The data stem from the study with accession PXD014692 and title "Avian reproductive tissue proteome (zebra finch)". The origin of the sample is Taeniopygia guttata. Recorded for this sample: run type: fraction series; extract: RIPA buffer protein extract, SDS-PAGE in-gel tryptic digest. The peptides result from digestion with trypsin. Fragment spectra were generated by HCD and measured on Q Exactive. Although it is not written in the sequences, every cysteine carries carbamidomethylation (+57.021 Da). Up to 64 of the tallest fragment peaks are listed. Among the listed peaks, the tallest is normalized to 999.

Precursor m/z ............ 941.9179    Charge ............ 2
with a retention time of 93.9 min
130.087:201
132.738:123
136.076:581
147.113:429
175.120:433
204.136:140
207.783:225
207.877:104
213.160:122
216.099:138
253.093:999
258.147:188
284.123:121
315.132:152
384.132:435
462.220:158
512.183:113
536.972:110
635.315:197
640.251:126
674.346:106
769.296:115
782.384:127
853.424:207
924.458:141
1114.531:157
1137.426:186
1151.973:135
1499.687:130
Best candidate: DHMQQENFAFSCLQK (confidence 99%)
Chemical formula: C80H119N23O26S2 | Theoretical neutral mass: 1881.8138 Da | Precursor mass error: +4.0 ppm | Matched intensity: 54% | Bond coverage: 9 of 14 | Stretches of unproven order: D1-H2, N7-F8, S11-Q14
Peaks accounted for:
y1-NH3 130.087
y1 147.113
b2 253.093
y2-NH3 258.147
b3 384.132
b4 512.183
y5 635.315
b5 640.251
b6 769.296
y6 782.384
y7 853.424
y9 1114.531
y12 1499.687